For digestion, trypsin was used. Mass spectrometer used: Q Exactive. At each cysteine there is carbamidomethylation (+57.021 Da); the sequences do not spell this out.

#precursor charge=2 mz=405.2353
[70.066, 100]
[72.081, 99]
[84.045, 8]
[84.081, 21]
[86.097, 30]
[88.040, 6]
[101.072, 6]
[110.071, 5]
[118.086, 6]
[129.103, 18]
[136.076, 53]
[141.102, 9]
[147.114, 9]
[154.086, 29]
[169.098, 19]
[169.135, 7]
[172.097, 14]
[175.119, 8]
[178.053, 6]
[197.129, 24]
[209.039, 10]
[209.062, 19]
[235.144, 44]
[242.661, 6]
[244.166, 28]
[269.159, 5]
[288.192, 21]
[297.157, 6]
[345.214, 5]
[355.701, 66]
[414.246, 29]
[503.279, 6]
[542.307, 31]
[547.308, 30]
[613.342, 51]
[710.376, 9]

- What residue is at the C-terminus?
  R (arginine).

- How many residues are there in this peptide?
  The peptide has 9 residues.

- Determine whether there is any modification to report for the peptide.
  No modification to report.

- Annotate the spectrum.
  175.119  y1 +R
414.246  y4 +PAA
542.307  y6 +GA
613.342  y7 +A
355.701  y8++ +P
197.129  b2 +VP
169.135  a2
141.102  internal-PA-CO
169.098  internal-PA
297.157  internal-PAGA
70.066  immonium P
72.081  immonium V

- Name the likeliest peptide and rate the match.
  VPAGAPAAR
Conf.: high, 99%